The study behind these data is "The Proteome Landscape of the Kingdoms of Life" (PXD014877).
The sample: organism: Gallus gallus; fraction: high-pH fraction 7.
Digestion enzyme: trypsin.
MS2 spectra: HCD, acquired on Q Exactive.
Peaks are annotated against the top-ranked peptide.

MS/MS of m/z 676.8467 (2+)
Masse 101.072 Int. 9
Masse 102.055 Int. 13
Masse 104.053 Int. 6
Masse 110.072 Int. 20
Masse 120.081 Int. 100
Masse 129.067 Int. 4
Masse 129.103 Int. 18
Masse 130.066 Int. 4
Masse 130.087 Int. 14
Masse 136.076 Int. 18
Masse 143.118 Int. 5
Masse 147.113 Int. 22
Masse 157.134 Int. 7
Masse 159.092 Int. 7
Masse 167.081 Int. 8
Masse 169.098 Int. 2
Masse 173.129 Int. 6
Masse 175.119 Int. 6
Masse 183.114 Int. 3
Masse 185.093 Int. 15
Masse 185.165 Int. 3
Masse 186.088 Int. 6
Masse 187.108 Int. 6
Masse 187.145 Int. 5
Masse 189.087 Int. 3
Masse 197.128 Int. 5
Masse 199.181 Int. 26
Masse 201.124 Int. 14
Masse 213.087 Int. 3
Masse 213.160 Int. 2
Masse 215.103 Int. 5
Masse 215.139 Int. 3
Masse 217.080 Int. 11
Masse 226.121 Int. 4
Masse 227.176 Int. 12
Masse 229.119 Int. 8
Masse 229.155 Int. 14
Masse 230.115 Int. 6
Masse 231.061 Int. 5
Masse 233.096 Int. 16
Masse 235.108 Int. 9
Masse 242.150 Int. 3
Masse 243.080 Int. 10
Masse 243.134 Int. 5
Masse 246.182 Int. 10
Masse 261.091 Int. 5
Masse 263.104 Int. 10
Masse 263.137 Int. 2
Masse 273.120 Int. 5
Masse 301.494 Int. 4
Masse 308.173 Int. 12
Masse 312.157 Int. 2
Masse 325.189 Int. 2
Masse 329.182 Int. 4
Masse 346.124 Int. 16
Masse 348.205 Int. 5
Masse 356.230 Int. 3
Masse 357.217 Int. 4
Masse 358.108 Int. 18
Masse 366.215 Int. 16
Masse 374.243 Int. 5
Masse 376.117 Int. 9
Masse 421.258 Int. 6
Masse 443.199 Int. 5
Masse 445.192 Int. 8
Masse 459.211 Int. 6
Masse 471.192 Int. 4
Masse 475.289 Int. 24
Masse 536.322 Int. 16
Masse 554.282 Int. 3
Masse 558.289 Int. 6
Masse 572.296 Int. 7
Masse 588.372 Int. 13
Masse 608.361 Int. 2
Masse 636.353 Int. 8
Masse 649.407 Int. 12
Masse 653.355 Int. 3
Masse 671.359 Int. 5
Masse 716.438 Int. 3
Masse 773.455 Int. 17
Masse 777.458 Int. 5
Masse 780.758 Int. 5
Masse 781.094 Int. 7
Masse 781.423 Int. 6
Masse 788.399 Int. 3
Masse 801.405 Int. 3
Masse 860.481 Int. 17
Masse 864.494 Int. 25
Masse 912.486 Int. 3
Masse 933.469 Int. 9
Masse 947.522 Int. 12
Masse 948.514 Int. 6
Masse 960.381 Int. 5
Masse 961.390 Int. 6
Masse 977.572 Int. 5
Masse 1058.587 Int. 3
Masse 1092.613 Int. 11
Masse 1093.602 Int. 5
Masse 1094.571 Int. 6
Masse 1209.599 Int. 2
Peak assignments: y2 (229.16), y3 (366.22), y5 (536.32), y6 (649.41), y7 (777.46), y8 (864.49), y9 (977.57), y10 (1092.61), b2 (261.09), b3 (376.12), y3-H2O (348.21), b2-H2O (243.08), b3-H2O (358.11), b4-H2O (471.19), a1 (102.06), a2 (233.10), GIH internal (308.17), LSQ internal (329.18), LGIH internal (421.26), imm. Q (101.07), imm. M (104.05), imm. H (110.07)
Candidate sequences: {"EMDLSQLGIHPL": "99%"}
Elemental formula: C59H97N15O19S
Theoretical neutral mass: 1351.6806 Da
Mass error: -1.3 ppm
Matched intensity: 27%
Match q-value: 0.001